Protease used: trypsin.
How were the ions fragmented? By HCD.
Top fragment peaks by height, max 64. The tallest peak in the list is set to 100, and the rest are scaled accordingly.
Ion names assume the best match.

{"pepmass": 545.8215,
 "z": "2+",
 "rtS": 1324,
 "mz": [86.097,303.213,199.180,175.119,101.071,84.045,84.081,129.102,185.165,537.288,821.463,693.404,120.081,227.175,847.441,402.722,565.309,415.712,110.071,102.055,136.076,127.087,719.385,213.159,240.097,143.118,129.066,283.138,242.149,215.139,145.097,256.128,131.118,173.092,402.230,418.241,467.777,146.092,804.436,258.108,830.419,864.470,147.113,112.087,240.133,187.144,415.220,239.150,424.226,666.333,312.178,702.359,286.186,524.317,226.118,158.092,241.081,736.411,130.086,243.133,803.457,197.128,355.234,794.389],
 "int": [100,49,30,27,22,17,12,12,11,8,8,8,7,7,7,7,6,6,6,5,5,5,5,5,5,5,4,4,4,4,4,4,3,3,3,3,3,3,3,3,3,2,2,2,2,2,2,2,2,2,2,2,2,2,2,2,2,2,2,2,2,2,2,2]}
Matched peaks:
175.119: y1 +R
303.213: y2 +K
418.241: y3 +D
565.309: y4 +F
736.411: y5 +K(carb)
864.470: y6 +Q
227.175: b2 +LL
355.234: b3 +Q
158.092: y1-NH3
286.186: y2-NH3
719.385: y5-NH3
847.441: y6-NH3
424.226: y6-NH3(2+)
199.180: a2
242.149: int(LQ)
84.045: Q-NH3 immonium
84.081: K-NH3 immonium
86.097: L/I immonium
101.071: Q immonium
112.087: R-NH3 immonium
120.081: F immonium
Top candidate: LLQK(carb)FDKR, 60%; (carb)-LLQKFDKR, 30%
Too few site-determining ions to place the modification firmly.
Measured neutral mass: 1089.628 Da